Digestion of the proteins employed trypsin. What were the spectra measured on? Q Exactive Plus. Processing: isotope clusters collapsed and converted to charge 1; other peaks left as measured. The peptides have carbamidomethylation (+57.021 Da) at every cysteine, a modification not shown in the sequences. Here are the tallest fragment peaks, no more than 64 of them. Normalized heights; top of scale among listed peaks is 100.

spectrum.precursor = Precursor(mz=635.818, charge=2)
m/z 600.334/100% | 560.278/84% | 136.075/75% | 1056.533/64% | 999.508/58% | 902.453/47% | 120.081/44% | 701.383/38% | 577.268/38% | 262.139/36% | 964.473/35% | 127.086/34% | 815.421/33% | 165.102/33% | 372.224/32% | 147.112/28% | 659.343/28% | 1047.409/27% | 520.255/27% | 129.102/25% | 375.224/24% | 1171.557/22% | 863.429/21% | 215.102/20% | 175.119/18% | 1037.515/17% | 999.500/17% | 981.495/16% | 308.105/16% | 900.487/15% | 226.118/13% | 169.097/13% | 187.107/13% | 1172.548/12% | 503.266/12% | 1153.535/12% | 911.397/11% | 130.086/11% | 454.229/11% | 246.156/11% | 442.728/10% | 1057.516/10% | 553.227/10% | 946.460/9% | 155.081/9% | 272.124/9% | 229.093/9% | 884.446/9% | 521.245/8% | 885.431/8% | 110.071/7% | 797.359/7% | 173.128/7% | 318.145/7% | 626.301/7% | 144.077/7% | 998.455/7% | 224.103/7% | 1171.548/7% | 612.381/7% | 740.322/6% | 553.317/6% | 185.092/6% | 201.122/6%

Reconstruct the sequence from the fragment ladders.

The precursor appears at m/z 635.818 with charge 2+; its neutral mass is 1269.621 Da.

y ladder from the C-terminus, baseline water + proton = 19.018:
y1 147.112: +128.094 = K
y2 262.139: +115.027 = D
y3 375.224: +113.085 = L/I
y5 600.334: +225.110 = perhaps P + Q (order unknown)
y6 701.383: +101.049 = T
y7 815.421: +114.038 = N
y8 902.453: +87.032 = S
y9 999.508: +97.055 = P
y10 1056.533: +57.025 = G
y11 1171.557: +115.024 = D
The last y ion falls 99.07 short of MH+, which corresponds to V

b ladder from the N-terminus, baseline proton = 1.007:
b2 215.102: +214.095 = perhaps D + V (order unknown)
b3 272.124: +57.022 = G

Result: VDGPSNT<gap 225.110>LDK, incomplete where a mass is shown. I and L are not distinguished.

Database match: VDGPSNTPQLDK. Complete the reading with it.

Gap 225.110 -> PQ (225.111)
Whole peptide: calculated 1269.620 Da, measured 1269.621.

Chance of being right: 99%
Ions assigned: y5 (600.334), y10 (1056.533), y9 (999.508), y8 (902.453), y6 (701.383), y2 (262.139), GP-CO internal (127.086), y7 (815.421), y1 (147.112), y10-NH3²⁺ (520.255), y1-H2O (129.102), y3 (375.224), y11 (1171.557), b2 (215.102), y9-H2O (981.495), PQ internal (226.118), a2 (187.107), y11-H2O (1153.535), y1-NH3 (130.086), PQLD internal (454.229), y8-H2O²⁺ (442.728), b6-NH3 (553.227), GP internal (155.081), b3 (272.124), y8-H2O (884.446), y8-NH3 (885.431), PS internal (185.092)